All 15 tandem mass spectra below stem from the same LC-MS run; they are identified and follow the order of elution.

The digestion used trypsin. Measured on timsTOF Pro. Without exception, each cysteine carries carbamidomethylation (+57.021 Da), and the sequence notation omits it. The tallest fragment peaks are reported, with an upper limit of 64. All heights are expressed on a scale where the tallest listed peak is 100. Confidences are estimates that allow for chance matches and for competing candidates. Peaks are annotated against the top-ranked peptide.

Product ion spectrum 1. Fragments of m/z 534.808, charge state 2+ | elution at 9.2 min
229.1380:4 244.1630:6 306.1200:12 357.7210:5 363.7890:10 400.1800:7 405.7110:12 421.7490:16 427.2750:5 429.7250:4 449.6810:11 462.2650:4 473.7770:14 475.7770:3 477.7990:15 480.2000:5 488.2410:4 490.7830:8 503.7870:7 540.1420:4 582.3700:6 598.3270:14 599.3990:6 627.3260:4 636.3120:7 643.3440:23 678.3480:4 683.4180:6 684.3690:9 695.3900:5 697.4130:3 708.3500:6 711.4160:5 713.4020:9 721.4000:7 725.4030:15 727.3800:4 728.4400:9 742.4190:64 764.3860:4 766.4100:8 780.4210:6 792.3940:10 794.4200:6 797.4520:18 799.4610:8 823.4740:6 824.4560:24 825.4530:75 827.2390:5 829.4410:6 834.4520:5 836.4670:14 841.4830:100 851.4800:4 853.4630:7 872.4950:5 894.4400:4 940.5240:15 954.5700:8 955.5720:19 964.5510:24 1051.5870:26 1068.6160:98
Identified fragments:
- y2, 244.1630
- y5, 643.3440
- y6, 742.4190
- y7, 841.4830
- y8, 954.5700
- y8²⁺, 477.7990
- b5, 582.3700
- b6, 711.4160
- b7, 825.4530
- y6-NH3, 725.4030
- y7-H2O, 823.4740
- y7-NH3, 824.4560
- a6, 683.4180
- prec, 1068.6160
Hits:
#1 NIVVRENPK, probability 0.99

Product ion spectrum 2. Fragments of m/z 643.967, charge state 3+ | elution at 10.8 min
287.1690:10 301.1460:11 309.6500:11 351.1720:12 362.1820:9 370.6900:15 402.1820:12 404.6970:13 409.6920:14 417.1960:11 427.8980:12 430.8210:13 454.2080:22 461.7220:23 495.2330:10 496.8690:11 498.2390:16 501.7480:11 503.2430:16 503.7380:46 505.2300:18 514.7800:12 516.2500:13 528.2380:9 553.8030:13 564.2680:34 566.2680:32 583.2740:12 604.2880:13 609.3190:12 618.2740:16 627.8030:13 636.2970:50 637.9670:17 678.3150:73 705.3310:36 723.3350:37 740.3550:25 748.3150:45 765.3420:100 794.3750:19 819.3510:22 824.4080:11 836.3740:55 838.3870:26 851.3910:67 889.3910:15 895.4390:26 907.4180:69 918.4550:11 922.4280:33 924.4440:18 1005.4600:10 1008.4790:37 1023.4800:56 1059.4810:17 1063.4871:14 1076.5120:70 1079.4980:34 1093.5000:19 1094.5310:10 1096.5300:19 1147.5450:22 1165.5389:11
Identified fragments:
- y6, 564.2680
- y7, 678.3150
- y8, 765.3420
- y9, 836.3740
- y10, 907.4180
- y10²⁺, 454.2080
- y11, 1008.4790
- y12, 1079.4980
- y13²⁺, 604.2880
- b6, 636.2970
- b7, 723.3350
- b8, 851.3910
- b9, 922.4280
- b9²⁺, 461.7220
- b10, 1023.4800
- b11, 1094.5310
- b12, 1165.5389
- b12²⁺, 583.2740
- y8-NH3, 748.3150
- y9-NH3, 819.3510
- y9-H2O²⁺, 409.6920
- y10-H2O, 889.3910
- b6-H2O²⁺, 309.6500
- b7-H2O, 705.3310
- b8-H2O²⁺, 417.1960
- b10-H2O, 1005.4600
- b10-H2O²⁺, 503.2430
- b10-NH3²⁺, 503.7380
- b11-H2O, 1076.5120
- b12-H2O, 1147.5450
- b13-NH3²⁺, 618.2740
- prec-H2O³⁺, 637.9670
- QAT internal, 301.1460
Hits:
#1 SRAYSASQATAASNGASSSR, probability 0.90

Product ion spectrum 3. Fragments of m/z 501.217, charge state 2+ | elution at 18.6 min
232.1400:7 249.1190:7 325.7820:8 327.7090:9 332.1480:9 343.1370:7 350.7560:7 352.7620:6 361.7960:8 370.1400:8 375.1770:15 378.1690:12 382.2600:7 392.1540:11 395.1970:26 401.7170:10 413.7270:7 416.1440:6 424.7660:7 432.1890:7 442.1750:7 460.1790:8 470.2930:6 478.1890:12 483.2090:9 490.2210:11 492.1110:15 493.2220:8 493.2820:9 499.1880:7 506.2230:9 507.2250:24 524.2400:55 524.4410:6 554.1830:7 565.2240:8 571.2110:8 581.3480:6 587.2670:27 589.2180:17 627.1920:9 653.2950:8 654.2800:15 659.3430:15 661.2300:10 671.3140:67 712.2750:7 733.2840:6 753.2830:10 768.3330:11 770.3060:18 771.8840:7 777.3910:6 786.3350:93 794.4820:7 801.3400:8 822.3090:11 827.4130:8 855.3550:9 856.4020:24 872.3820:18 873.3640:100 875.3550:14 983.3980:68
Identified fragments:
- y2, 232.1400
- y3, 395.1970
- y4, 524.2400
- y5, 671.3140
- y6, 786.3350
- y7, 873.3640
- b4, 478.1890
- b6, 770.3060
- y3-NH3, 378.1690
- y4-H2O, 506.2230
- y4-NH3, 507.2250
- y5-H2O, 653.2950
- y5-NH3, 654.2800
- y6-H2O, 768.3330
- y7-H2O, 855.3550
- b4-H2O, 460.1790
- b5-H2O, 589.2180
- b6-NH3, 753.2830
Hits:
#1 QSDFEYGR, probability 0.99

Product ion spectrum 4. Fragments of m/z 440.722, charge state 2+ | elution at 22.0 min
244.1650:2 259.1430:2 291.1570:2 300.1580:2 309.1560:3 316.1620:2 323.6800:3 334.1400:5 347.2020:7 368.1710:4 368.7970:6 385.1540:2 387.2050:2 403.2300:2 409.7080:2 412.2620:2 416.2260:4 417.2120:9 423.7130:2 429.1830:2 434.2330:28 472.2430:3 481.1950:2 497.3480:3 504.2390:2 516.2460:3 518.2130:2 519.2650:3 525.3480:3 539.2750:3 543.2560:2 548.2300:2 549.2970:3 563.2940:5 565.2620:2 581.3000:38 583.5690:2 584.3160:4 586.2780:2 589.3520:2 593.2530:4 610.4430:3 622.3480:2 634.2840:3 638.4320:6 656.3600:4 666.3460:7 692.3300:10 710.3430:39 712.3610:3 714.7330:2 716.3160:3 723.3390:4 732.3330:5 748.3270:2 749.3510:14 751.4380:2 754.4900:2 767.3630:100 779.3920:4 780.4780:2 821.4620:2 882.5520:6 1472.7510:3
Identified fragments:
- y3, 347.2020
- y4, 434.2330
- y5, 581.3000
- y5²⁺, 291.1570
- y6, 710.3430
- y7, 767.3630
- b3, 300.1580
- y4-H2O, 416.2260
- y4-NH3, 417.2120
- y5-H2O, 563.2940
- y6-H2O, 692.3300
- y7-H2O, 749.3510
- b5-H2O, 516.2460
- GEF internal, 334.1400
Hits:
#1 LGEFSATR, probability 0.90

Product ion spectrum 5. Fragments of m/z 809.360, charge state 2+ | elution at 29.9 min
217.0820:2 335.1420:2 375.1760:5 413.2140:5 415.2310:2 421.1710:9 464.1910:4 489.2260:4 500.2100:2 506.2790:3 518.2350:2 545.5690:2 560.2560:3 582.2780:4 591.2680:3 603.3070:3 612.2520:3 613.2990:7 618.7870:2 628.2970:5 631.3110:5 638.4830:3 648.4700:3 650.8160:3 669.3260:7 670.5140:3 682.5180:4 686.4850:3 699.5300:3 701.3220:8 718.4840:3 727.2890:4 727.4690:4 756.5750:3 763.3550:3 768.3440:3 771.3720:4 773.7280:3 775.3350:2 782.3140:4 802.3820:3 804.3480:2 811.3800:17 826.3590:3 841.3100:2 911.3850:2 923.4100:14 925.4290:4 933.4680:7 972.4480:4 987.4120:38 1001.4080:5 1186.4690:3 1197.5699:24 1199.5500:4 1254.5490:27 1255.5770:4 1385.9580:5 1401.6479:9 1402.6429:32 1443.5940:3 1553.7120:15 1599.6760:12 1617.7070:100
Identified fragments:
- y3, 413.2140
- y4, 560.2560
- y6, 775.3350
- y8, 987.4120
- y10, 1197.5699
- y12, 1401.6479
- y12²⁺, 701.3220
- b2, 217.0820
- b4, 421.1710
- b6, 631.3110
- y11-H2O²⁺, 618.7870
- y12-CH4SO²⁺, 669.3260
- b5-H2O, 500.2100
- b6-H2O, 613.2990
- FGPL internal, 415.2310
Hits:
#1 SEFGPLPDQSM[+15.9949]HEK, probability 0.90

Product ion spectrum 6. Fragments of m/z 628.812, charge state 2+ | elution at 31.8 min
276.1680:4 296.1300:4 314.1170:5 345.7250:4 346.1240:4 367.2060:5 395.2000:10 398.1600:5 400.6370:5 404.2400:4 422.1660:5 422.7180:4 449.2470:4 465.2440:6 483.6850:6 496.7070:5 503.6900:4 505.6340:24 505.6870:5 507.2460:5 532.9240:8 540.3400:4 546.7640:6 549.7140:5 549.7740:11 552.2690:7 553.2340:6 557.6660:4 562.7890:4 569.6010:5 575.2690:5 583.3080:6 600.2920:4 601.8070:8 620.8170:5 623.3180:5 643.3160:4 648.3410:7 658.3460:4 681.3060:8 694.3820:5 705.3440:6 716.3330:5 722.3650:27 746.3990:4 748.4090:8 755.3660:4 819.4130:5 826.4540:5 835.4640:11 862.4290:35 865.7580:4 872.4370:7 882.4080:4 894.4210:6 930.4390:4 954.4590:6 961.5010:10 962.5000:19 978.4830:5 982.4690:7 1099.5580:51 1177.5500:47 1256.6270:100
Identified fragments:
- y3, 422.1660
- y5, 648.3410
- y7, 862.4290
- y8, 961.5010
- y9²⁺, 549.7740
- y10²⁺, 600.2920
- b3, 296.1300
- b4, 395.2000
- b7, 722.3650
- b8, 835.4640
- y7-H2O²⁺, 422.7180
- b10-H2O²⁺, 546.7640
- a4, 367.2060
- a7, 694.3820
- prec, 1256.6270
Hits:
#1 GTHVDVLLCDK, probability 0.98

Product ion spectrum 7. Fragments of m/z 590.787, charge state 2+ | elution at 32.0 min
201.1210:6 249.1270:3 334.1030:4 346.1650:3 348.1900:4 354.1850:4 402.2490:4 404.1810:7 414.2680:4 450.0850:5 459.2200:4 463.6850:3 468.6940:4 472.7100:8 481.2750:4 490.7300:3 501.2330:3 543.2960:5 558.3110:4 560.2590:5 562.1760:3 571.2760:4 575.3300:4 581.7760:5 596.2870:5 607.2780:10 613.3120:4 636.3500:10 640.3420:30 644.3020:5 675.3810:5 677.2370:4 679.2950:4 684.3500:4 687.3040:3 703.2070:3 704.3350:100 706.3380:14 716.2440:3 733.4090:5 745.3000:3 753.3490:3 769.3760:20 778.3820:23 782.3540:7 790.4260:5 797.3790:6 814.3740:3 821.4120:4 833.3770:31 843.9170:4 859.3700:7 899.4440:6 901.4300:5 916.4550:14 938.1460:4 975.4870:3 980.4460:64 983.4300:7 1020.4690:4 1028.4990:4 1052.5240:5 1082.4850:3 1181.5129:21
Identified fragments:
- y5, 607.2780
- y6, 704.3350
- y7, 833.3770
- y8, 980.4460
- y8²⁺, 490.7300
- b2, 201.1210
- b3, 348.1900
- y6-CH4SO, 640.3420
- y6-NH3, 687.3040
- y7-CH4SO, 769.3760
- b4-H2O, 459.2200
- prec-H2O²⁺, 581.7760
- GEM[+15.9949] internal, 334.1030
Hits:
#1 TVFEPGEM[+15.9949]VR, probability 0.90

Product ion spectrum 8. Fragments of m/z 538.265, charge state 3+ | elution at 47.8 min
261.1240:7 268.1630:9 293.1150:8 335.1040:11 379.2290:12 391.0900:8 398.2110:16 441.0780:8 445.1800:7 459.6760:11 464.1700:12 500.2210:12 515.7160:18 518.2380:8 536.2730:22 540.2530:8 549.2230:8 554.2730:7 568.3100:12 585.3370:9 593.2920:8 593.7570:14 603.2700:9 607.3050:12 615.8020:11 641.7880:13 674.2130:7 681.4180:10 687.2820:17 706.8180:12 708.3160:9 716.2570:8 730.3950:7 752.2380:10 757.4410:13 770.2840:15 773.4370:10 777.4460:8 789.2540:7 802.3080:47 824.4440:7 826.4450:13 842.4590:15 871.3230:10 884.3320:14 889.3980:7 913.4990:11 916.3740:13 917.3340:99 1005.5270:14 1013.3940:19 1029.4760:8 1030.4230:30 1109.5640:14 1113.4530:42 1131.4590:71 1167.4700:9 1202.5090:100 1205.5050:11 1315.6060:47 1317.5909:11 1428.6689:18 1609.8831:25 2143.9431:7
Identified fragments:
- y3, 398.2110
- y5, 687.2820
- y6, 802.3080
- y7, 917.3340
- y8, 1030.4230
- y8²⁺, 515.7160
- y9, 1131.4590
- y10, 1202.5090
- y11, 1315.6060
- y12, 1428.6689
- y8-NH3, 1013.3940
- y9-H2O, 1113.4530
- DDC internal, 391.0900
Hits:
#1 ALIIATLDDCEHNK, probability 0.99

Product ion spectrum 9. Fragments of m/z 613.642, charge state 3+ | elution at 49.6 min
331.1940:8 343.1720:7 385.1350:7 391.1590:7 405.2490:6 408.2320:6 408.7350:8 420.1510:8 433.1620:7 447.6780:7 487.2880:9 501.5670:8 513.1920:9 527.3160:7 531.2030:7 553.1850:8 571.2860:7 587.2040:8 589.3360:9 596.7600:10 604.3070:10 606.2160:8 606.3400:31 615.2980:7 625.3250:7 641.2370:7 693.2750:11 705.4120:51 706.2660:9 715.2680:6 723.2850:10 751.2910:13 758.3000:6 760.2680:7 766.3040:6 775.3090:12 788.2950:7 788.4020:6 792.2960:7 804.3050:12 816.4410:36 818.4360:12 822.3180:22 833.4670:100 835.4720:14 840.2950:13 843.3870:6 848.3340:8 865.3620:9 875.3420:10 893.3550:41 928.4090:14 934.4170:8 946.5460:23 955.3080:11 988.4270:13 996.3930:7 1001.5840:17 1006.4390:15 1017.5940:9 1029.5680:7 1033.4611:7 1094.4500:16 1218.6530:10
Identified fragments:
- y6, 606.3400
- y7, 705.4120
- y8, 833.4670
- y9, 946.5460
- y10, 1017.5940
- b5, 531.2030
- b7, 751.2910
- b8, 822.3180
- b9, 893.3550
- b10, 1006.4390
- y5-H2O, 487.2880
- y8-NH3, 816.4410
- y8-H2O²⁺, 408.2320
- b5-H2O, 513.1920
- b8-H2O, 804.3050
- b9-H2O, 875.3420
- b10-H2O, 988.4270
- a7, 723.2850
- a9, 865.3620
Hits:
#1 TADQDGYAAIQVTTGTVK, probability 0.90

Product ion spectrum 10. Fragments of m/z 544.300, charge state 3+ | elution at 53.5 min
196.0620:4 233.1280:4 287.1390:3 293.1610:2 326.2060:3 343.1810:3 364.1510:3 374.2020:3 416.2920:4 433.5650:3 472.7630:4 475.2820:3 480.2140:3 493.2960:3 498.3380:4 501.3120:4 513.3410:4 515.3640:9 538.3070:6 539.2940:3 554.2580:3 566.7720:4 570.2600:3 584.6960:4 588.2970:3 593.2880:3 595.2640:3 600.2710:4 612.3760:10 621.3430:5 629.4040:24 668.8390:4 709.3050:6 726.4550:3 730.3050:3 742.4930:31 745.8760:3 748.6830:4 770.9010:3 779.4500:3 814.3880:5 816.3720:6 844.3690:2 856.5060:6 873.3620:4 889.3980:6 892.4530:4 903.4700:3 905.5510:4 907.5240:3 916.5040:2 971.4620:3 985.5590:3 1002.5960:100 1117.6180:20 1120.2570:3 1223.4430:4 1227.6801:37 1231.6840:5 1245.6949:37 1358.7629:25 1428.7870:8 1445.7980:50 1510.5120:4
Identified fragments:
- y3, 416.2920
- y4, 515.3640
- y5, 629.4040
- y6, 742.4930
- y7, 905.5510
- y8, 1002.5960
- y9, 1117.6180
- y10, 1245.6949
- y11, 1358.7629
- y12, 1445.7980
- b8, 889.3980
- y4-NH3, 498.3380
- y5-NH3, 612.3760
- y8-NH3, 985.5590
- y8-NH3²⁺, 493.2960
- y10-H2O, 1227.6801
- y12-NH3, 1428.7870
- b7-NH3, 709.3050
- prec-H2O³⁺, 538.3070
- PYL internal, 374.2020
Hits:
#1 GQSLQDPYLNVLRK, probability 0.99

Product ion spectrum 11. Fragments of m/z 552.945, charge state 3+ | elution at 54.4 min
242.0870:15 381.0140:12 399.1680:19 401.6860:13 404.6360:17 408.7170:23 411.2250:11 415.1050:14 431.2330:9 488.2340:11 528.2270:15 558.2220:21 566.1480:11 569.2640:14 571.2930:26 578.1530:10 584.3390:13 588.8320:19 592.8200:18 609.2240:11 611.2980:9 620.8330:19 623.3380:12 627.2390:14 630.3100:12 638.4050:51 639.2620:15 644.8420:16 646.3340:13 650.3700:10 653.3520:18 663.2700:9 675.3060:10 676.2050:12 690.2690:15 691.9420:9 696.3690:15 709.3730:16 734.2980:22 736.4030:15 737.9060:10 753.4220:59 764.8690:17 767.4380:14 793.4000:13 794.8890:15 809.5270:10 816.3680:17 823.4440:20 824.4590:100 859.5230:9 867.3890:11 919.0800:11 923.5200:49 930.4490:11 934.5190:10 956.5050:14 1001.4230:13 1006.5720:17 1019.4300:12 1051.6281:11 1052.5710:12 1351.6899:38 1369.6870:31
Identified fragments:
- y6, 638.4050
- y7, 753.4220
- y8, 824.4590
- y9, 923.5200
- y12²⁺, 620.8330
- y15²⁺, 793.4000
- b7, 734.2980
- b10, 1019.4300
- y7-NH3, 736.4030
- y10-H2O, 1052.5710
- y13-H2O, 1351.6899
- b6-H2O, 569.2640
- b10-H2O, 1001.4230
- IM[+15.9949]VA internal, 431.2330
Hits:
#1 ASEEGIM[+15.9949]VADIIAGHK, probability 0.90

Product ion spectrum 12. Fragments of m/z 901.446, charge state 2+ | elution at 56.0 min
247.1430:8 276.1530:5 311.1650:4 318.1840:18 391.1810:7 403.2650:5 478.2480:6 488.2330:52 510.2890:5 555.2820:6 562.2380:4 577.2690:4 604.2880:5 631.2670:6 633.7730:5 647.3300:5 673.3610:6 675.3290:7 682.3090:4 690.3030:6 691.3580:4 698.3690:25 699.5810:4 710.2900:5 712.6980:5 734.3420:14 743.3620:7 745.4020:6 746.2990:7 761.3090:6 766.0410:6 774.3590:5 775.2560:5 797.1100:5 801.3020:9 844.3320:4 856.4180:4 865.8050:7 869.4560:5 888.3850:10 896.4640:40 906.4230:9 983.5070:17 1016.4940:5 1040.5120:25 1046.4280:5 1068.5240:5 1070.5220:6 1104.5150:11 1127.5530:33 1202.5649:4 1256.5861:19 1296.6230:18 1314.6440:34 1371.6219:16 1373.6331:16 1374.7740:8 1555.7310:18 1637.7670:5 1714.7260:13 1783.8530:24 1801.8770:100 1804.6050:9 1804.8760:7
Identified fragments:
- y2, 276.1530
- y3, 391.1810
- y4, 488.2330
- y6, 698.3690
- y8, 896.4640
- y9, 983.5070
- y10, 1040.5120
- y11, 1127.5530
- y12, 1256.5861
- y13, 1371.6219
- y15, 1555.7310
- b2, 247.1430
- b3, 318.1840
- b6, 675.3290
- b9, 906.4230
- b11, 1104.5150
- b13, 1314.6440
- y11-H2O²⁺, 555.2820
- y14-NH3²⁺, 734.3420
- b13-H2O, 1296.6230
- b16-H2O, 1637.7670
- prec, 1801.8770
Hits:
#1 FVAIDESGSPTPIPDEK, probability 0.99

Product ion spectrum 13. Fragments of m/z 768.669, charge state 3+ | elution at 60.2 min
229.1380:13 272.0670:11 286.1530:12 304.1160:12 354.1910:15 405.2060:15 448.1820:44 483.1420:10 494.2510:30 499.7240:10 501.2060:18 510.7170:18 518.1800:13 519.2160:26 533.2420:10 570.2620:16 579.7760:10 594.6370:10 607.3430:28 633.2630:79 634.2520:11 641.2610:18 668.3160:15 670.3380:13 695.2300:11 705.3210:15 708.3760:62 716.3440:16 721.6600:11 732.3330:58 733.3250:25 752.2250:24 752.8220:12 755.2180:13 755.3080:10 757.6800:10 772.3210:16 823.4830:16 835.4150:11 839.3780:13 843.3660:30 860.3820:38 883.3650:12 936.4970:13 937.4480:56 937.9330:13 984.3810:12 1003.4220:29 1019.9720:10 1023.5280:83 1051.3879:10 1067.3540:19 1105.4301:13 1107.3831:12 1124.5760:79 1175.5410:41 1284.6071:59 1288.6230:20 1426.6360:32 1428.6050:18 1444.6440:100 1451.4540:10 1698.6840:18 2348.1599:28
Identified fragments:
- y4, 494.2510
- y5, 607.3430
- y6, 708.3760
- y8, 936.4970
- y9, 1023.5280
- y10, 1124.5760
- y11, 1284.6071
- y12, 1444.6440
- b4, 448.1820
- b5, 519.2160
- b6, 633.2630
- b7, 732.3330
- b8, 860.3820
- y3-H2O, 405.2060
- y12-H2O, 1426.6360
- y18-NH3²⁺, 1019.9720
- b5-H2O, 501.2060
- b8-NH3, 843.3660
Hits:
#1 M[+15.9949]TQAANVQCCTSDITLAEFK, probability 0.99

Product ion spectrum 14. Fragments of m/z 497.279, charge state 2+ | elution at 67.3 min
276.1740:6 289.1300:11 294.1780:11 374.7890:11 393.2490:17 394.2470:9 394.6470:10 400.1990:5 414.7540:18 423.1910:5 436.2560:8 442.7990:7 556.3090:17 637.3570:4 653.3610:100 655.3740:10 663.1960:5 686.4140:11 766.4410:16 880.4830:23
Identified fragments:
- y2, 294.1780
- y3, 393.2490
- y4, 556.3090
- y5, 653.3610
- y6, 766.4410
- y7, 880.4830
Hits:
#1 LNIPYVFK, probability 0.90

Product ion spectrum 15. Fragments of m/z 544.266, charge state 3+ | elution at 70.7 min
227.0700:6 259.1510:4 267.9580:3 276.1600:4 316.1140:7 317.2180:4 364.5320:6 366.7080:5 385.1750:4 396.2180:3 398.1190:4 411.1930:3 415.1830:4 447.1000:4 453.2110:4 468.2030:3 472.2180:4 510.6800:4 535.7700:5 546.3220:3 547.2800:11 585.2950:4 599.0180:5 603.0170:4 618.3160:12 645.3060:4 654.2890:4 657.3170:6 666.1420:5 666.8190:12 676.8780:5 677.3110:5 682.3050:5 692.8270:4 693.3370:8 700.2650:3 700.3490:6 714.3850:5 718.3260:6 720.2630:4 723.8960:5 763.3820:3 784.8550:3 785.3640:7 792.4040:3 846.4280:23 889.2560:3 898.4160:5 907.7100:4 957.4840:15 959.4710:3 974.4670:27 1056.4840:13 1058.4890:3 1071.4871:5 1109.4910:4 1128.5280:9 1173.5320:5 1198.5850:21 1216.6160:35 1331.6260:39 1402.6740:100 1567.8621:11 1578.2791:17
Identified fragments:
- y2, 276.1600
- y4, 547.2800
- y5, 618.3160
- y7, 846.4280
- y10, 1216.6160
- y11, 1331.6260
- y12, 1402.6740
- b4, 415.1830
- b6, 657.3170
- b7, 785.3640
- y6-NH3, 714.3850
- y9-NH3²⁺, 535.7700
- y10-H2O, 1198.5850
- y12-H2O²⁺, 692.8270
- y12-NH3²⁺, 693.3370
- ADE internal, 316.1140
Hits:
#1 DLADEIQDLARDEK, probability 0.99